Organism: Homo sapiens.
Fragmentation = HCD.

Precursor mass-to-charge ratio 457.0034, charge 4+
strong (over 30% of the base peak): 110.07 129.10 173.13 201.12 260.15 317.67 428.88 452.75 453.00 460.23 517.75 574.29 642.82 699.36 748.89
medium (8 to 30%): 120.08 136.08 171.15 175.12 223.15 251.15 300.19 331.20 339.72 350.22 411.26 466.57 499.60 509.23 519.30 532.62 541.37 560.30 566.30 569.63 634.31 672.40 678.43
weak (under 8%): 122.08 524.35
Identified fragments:
ion	m/z
y1+	175.12
y4+	519.30
y4++	260.15
y5++	317.67
y8++	460.23
y9++	517.75
y10++	574.29
y11++	642.82
y11+++	428.88
y12++	699.36
y12+++	466.57
y13++	748.89
y13+++	499.60
y14+++	532.62
y15+++	566.30
b5+	541.37
b6+	678.43
b6++	339.72
y4-H2O++	251.15
y9-NH3++	509.23
b4-NH3+	411.26
b5-NH3+	524.35
b6-NH3++	331.20
parent-NH3++++	452.75
int TV-CO	173.13
int TV	201.12
int TVV	300.19
int VLH	350.22
H immonium	110.07
parent-NH3++++ isotope	453.00
Leading candidate: KTVVLHIDGLDDTSRR 99%
Molecular formula: C77H133N25O26; Calculated monoisotopic mass: 1823.9854 Da; Explained intensity: 88%; Cleavages seen: 11 of 15; Source protein: Armadillo repeat-containing protein 1 (ARMC1, Q9NVT9); Organism: Homo sapiens; Order taken from the database: G9-D11, T13-R15